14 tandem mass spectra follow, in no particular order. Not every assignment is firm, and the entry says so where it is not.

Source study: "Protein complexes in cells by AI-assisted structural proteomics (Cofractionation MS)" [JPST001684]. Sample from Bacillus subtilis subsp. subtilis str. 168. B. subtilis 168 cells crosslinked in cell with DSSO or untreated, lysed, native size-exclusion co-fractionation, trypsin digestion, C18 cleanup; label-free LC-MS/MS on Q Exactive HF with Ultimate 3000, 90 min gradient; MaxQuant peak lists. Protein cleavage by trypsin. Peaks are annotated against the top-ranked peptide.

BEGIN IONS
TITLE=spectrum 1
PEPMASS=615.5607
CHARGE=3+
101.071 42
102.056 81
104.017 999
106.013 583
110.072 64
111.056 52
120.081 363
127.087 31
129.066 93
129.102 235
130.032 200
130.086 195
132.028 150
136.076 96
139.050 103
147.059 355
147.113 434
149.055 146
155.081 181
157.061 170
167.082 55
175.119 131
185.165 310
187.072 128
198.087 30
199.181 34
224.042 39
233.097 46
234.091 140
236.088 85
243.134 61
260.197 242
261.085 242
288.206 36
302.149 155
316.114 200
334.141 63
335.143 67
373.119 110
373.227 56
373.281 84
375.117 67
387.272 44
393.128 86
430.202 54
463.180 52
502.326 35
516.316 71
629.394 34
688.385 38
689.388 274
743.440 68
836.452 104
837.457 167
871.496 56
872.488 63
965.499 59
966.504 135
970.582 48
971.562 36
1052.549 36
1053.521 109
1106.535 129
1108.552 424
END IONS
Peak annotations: no ion series assigned
Sequences that fit: no peptide assigned

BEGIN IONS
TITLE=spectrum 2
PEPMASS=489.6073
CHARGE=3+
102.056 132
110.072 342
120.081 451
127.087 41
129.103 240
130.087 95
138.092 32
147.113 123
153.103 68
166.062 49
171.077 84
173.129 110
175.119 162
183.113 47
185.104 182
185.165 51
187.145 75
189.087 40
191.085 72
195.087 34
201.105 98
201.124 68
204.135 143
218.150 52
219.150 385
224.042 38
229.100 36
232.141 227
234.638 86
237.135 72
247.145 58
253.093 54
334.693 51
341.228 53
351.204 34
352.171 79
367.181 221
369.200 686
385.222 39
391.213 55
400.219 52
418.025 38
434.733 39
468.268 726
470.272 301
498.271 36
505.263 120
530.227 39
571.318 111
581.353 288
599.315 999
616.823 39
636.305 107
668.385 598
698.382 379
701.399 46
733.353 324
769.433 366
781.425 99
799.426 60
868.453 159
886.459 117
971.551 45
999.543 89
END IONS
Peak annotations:
b5 599.315
y4 468.268
y3 369.200
y6 668.385
b6 698.382
y7 769.433
Imm-H 110.072
b4 470.272
y5 581.353
y2 232.141
y3++ 185.104
y1 175.119
b8-H2O 868.453
Imm-E 102.056
b8 886.459
a5 571.318
int. VT-CO 173.129
b7-H2O 781.425
b9 999.543
y4++ 234.638
int. TS-H2O 171.077
y3-NH3 352.171
int. VH 237.135
int. VT 201.124
b7 799.426
b7-H2O++ 391.213
b3 341.228
b7++ 400.219
y6++ 334.693
int. VT-H2O 183.113
a9 971.551
b2-NH3++ 127.087
int. TS 189.087
y7++ 385.222
b8-H2O++ 434.733
int. HG 195.087
Sequences that fit: {"RLAEEVTSLVHGR": "near certain, 99%"}
Modifications: none; Calculated mass: 1465.8001 Da; Bond coverage: 10 of 12; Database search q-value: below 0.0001

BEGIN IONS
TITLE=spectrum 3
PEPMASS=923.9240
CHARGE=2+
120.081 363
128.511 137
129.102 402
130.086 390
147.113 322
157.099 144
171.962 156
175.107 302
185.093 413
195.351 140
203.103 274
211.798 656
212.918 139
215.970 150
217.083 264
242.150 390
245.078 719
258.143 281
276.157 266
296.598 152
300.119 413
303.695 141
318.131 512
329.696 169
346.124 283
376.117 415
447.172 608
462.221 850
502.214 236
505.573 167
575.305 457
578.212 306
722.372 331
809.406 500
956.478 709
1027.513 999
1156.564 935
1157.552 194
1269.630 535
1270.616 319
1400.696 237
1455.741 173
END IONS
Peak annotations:
y9 1027.513
y10 1156.564
y4 462.221
int. DE 245.078
y8 956.478
b4 447.172
y11 1269.630
b3 318.131
y7 809.406
y5 575.305
int. DEM 376.117
b3-H2O 300.119
b2-H2O 185.093
y1-H2O 129.102
y1-NH3 130.086
Imm-F 120.081
y6 722.372
y1 147.113
b5 578.212
a2 175.107
int. TDE 346.124
y2-H2O 258.143
b2 203.103
y2 276.157
int. TD 217.083
y12 1400.696
Sequences that fit: {"TTDEMLEAFSFLGEEK": "near certain, 99%"}
Modifications: none; Calculated mass: 1845.8342 Da; Bond coverage: 13 of 15; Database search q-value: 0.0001

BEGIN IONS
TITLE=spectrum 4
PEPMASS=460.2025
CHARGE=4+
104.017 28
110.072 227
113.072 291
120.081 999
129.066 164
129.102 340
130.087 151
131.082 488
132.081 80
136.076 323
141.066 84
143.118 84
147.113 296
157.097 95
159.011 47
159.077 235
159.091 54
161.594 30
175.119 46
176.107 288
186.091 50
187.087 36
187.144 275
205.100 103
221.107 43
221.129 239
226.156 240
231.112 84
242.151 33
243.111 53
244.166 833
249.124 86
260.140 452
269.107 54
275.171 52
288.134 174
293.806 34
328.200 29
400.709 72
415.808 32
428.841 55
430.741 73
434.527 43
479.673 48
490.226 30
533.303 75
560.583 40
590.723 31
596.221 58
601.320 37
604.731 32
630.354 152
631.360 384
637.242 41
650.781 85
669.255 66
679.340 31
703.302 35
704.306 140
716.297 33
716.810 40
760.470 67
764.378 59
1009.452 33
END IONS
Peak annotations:
Imm-F 120.081
y2 244.166
a2 131.082
y1-H2O 129.102
Imm-Y 136.076
y1 147.113
y2-H2O 226.156
int. TF-CO 221.129
b2 159.077
Imm-H 110.072
b3-H2O 288.134
y1-NH3 130.087
int. TF 249.124
y10++ 650.781
int. TF-H2O 231.112
b2-H2O 141.066
y6 764.378
int. MH 269.107
y13+++ 560.583
y5 601.320
y11++ 716.297
Sequences that fit: {"GTFTMHM[Oxidation]DHYEEVPK": "very likely, 85%", "GTFTM[Oxidation]HMDHYEEVPK": "long shot, 15%"}
These differ only in where the modification sits.
Modifications: oxidation on M7; Calculated mass: 1836.7811 Da; Bond coverage: 7 of 14; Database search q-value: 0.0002

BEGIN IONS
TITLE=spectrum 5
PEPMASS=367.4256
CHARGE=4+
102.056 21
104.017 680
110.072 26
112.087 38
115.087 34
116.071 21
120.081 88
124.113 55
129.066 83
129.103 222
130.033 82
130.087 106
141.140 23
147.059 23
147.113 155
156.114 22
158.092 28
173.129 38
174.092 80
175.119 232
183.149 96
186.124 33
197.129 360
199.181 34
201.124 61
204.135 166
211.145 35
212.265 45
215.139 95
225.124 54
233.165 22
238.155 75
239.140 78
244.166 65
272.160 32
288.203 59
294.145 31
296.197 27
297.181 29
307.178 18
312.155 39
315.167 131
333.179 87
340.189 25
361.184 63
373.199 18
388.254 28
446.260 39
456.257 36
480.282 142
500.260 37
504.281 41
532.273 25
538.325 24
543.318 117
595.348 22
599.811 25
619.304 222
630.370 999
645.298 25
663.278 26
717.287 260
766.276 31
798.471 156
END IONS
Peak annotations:
y5 630.370
y1 175.119
Imm-F 120.081
y3 361.184
Imm-R-NH3 112.087
y4-NH3 500.260
int. DLRA 456.257
y1-NH3 158.092
a1 147.059
Imm-E 102.056
y5-NH3++ 307.178
y6++ 373.199
Sequences that fit: {"C[+71.0371]FRDEDLRADR": "very likely, 90%"}

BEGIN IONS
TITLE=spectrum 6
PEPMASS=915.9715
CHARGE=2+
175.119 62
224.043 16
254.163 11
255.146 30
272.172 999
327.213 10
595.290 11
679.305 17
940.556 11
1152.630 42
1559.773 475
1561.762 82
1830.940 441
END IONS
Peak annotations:
y2 272.172
b14 1559.773
prec 1830.940
y1 175.119
b11 1152.630
y2-NH3 255.146
y5 679.305
b9 940.556
y2-H2O 254.163
b3 327.213
Sequences that fit: {"AVRETLAAKPDEYDPR": "very likely, 90%"}
Modifications: none; Calculated mass: 1829.9272 Da; Bond coverage: 5 of 15; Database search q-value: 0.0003

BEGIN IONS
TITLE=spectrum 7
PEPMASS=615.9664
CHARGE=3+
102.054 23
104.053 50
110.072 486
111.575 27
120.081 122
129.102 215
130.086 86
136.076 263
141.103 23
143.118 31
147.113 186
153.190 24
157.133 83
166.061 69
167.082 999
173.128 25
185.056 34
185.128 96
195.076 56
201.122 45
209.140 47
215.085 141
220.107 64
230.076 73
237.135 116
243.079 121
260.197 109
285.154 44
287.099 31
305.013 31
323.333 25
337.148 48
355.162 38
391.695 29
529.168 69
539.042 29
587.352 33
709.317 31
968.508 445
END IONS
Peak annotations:
Imm-H 110.072
y8 968.508
Imm-Y 136.076
y1-H2O 129.102
y1 147.113
a2 215.085
b2 243.079
int. VH 237.135
y2 260.197
y1-NH3 130.086
int. DN 230.076
b5 529.168
Imm-M 104.053
int. VH-CO 209.140
int. NGL 285.154
int. DNG 287.099
int. PAYDYV 709.317
Sequences that fit: {"[Gln->pyro-Glu]-QMDNGLVHPAYDYVLK": "very likely, 90%"}
Modifications: cyclisation to pyroglutamate on the N-terminus; Calculated mass: 1844.8767 Da; Bond coverage: 5 of 15; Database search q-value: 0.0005

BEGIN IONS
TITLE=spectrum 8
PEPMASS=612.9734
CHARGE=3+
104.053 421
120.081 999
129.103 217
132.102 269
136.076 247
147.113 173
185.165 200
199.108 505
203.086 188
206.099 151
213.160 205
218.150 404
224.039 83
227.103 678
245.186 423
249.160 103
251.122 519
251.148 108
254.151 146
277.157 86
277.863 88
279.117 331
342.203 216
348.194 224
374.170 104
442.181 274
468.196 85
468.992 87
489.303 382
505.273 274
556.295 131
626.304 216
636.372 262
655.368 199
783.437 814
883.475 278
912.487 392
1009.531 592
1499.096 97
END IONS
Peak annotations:
Imm-F 120.081
y7 783.437
int. PE 227.103
y9 1009.531
a2 251.122
int. PE-CO 199.108
Imm-M 104.053
y2 218.150
y8 912.487
y5 489.303
b2 279.117
b3 442.181
y9++ 505.273
y6 636.372
Imm-Y 136.076
int. YLA 348.194
y1-H2O 129.103
b5 626.304
int. AM 203.086
y1 147.113
int. PEF 374.170
int. YL-CO 249.160
int. YL 277.157
Sequences that fit: {"MFYLAMAPEFFGTIAK": "near certain, 99%"}
Modifications: none; Calculated mass: 1835.8990 Da; Bond coverage: 10 of 15; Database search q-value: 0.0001

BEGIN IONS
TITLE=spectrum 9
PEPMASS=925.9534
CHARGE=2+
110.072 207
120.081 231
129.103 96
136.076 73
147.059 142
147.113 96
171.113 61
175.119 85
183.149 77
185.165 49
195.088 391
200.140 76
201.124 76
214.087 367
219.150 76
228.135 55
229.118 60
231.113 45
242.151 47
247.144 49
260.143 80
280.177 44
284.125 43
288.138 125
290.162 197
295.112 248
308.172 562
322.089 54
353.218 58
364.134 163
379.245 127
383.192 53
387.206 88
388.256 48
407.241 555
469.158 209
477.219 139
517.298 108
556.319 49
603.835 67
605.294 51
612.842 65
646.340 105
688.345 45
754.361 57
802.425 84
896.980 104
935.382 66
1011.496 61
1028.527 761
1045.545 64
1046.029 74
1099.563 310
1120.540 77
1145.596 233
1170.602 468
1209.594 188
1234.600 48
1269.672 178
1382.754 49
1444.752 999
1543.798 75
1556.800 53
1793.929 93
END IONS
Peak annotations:
y9 1028.527
y11 1170.602
y10 1099.563
b2 295.112
Imm-F 120.081
b3 469.158
y12 1269.672
y4 517.298
y5 646.340
y1-H2O 129.103
y1 147.113
int. C[+71.0371]LV 387.206
y7 802.425
y9-NH3 1011.496
int. PEGV 383.192
y14 1556.800
y13 1382.754
y3 388.256
int. VAA 242.151
b2-CH4SO 231.113
b6-CH4SO 688.345
int. PEG 284.125
Sequences that fit: {"FM[+15.9949]C[+71.0371]LVAAPEGVEELQK": "very likely, 90%"}

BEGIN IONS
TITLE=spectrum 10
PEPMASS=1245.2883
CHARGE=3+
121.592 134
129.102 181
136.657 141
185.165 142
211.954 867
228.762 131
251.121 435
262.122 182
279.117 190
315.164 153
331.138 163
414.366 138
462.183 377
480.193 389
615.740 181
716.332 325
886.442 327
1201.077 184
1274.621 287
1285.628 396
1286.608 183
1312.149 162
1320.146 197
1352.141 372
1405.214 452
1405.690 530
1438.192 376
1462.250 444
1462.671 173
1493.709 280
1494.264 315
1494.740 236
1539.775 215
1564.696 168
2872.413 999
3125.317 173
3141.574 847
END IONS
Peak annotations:
y27 2872.413
y30 3141.574
a2 251.121
y11 1285.628
b4 480.193
b4-H2O 462.183
y7 886.442
y5 716.332
b2 279.117
Sequences that fit: {"MFNSIGVIGLGVM[Oxidation]GSNIALNMANKGENVAVYNYTR": "long shot, 30%", "MFNSIGVIGLGVMGSNIALNM[Oxidation]ANKGENVAVYNYTR": "long shot, 25%"}
These differ only in where the modification sits.

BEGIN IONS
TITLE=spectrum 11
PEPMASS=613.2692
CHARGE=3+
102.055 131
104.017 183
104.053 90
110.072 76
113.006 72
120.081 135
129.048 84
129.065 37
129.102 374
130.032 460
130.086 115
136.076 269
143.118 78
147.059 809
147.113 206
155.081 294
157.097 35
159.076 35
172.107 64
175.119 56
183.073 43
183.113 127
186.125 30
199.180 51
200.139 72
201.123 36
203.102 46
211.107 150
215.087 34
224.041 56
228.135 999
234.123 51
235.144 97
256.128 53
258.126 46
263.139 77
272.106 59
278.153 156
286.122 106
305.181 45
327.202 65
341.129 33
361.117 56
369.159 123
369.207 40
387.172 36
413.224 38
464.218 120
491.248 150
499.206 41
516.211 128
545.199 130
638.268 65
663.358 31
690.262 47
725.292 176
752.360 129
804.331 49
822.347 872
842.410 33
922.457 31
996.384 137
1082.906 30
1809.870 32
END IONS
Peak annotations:
b2 228.135
y7 822.347
y1-H2O 129.102
y1 147.113
y6 725.292
y2 278.153
b2-NH3 211.107
y8 996.384
Imm-E 102.055
int. PSC[+71.0371]GE 545.199
int. PGMTE 516.211
y4 464.218
y1-NH3 130.086
int. PGM 286.122
Imm-M 104.053
a2 200.139
b3 327.202
y5 638.268
int. C[+71.0371]GE 361.117
y7-H2O 804.331
int. PGMTEC[+71.0371] 690.262
int. PGMT 387.172
b8 842.410
Sequences that fit: {"LNVPGMTEC[+71.0371]PSC[+71.0371]GEMK": "very likely, 90%"}

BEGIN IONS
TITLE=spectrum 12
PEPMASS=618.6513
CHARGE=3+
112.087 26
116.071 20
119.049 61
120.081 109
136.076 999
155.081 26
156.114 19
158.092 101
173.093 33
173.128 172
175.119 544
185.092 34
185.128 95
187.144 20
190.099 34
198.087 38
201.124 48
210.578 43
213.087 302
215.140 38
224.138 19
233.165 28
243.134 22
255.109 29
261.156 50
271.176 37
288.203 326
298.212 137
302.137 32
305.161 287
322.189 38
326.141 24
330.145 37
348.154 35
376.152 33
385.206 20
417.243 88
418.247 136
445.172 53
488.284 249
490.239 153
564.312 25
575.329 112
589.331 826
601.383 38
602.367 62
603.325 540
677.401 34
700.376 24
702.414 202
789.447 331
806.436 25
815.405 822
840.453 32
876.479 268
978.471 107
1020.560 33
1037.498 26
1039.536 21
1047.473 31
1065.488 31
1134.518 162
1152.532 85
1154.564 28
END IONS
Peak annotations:
Imm-Y 136.076
y5 589.331
b7 815.405
y1 175.119
b5 603.325
y7 789.447
y2 288.203
int. PD 213.087
y8 876.479
y4 488.284
y6 702.414
int. SI-CO 173.128
b10-H2O 1134.518
b4 490.239
a5 575.329
Imm-F 120.081
b8 978.471
y1-NH3 158.092
y3 417.243
b10 1152.532
int. SI 201.124
int. IT 215.140
y2-NH3 271.176
int. PD-CO 185.092
int. PDY 376.152
int. TA 173.093
int. TAE 302.137
b2-NH3 255.109
y10 1154.564
Imm-R-NH3 112.087
int. TA-H2O 155.081
b6 700.376
int. EI 243.134
y9 1039.536
int. IT-CO 187.144
Sequences that fit: {"DRAFLPDYSSITAEIR": "near certain, 99%"}
Modifications: none; Calculated mass: 1852.9319 Da; Bond coverage: 12 of 15; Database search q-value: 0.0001

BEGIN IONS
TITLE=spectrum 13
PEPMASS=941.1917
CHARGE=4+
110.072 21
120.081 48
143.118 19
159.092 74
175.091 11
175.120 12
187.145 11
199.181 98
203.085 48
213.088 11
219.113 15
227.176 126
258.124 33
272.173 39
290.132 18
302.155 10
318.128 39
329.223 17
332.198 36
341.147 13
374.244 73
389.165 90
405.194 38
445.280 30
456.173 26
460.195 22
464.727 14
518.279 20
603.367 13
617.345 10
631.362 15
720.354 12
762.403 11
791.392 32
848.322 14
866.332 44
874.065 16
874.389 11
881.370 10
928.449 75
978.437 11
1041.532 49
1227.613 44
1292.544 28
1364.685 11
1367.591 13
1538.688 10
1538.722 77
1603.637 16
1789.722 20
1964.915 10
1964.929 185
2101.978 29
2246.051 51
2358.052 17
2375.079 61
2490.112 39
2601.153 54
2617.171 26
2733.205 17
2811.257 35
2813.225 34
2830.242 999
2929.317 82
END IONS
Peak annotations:
y23 2830.242
y15 1964.929
b2 227.176
a2 199.181
int. AWM 389.165
y24 2929.317
y11 1538.722
y7 928.449
Imm-W 159.092
b3 374.244
y19 2375.079
y21-NH3 2601.153
y18 2246.051
y8 1041.532
int. MA 203.085
Imm-F 120.081
y9 1227.613
y20 2490.112
int. WM 318.128
y2 272.173
int. FAW 405.194
int. LFA 332.198
y23-NH3 2813.225
int. AW 258.124
y6 791.392
b4 445.280
y16 2101.978
int. PDQD 456.173
Imm-H 110.072
int. LFAW 518.279
int. WM-CO 290.132
y22 2733.205
y19-NH3 2358.052
int. FA 219.113
b5 631.362
y7++ 464.727
a5 603.367
int. PDQ 341.147
y1 175.120
b6 762.403
int. PD 213.088
y10 1364.685
int. MA-CO 175.091
int. MAV 302.155
y5 617.345
Sequences that fit: {"ILFAWMAVPDQDEGSHPTIDC[+71.0371]HWIHC[+71.0371]MTLPR": "very likely, 90%"}

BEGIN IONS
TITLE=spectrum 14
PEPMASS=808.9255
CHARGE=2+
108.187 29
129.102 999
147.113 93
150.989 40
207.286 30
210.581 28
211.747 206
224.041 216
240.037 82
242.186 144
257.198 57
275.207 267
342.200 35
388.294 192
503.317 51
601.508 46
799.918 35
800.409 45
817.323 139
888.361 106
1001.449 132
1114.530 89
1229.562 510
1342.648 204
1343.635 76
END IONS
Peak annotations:
y1-H2O 129.102
b10 1229.562
y2 275.207
b11 1342.648
y3 388.294
int. LK 242.186
b6 817.323
b8 1001.449
b7 888.361
y1 147.113
b9 1114.530
y2-H2O 257.198
y4 503.317
prec-NH3++ 800.409
prec-H2O++ 799.918
int. LLD 342.200
Sequences that fit: {"RQEC[+71.0371]NDALLDLKK": "very likely, 90%"}